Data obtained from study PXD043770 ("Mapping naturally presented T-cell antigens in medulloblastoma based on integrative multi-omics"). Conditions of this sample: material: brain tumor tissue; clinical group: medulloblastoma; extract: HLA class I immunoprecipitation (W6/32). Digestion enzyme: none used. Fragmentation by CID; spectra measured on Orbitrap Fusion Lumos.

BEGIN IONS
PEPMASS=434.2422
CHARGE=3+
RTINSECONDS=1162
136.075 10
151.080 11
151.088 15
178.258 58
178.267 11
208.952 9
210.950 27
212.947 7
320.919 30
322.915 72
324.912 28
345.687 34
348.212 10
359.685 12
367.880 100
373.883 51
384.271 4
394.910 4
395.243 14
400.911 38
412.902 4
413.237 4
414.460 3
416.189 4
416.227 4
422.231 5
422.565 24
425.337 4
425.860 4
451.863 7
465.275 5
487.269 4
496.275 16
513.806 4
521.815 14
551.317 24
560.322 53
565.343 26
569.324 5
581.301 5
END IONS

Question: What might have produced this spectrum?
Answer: EELRAHVRKY (near certain, 99%)

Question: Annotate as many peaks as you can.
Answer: 565.343 is y4 | 465.275 is y7 2+ +RAH | 521.815 is y8 2+ +L | 348.212 is y8 3+ | 496.275 is b8 2+ | 560.322 is b9 2+ +K | 581.301 is b5-H2O | 359.685 is b6-H2O 2+ | 487.269 is b8-H2O 2+ | 551.317 is b9-H2O 2+ | 384.271 is internal VRK | 136.075 is immonium Y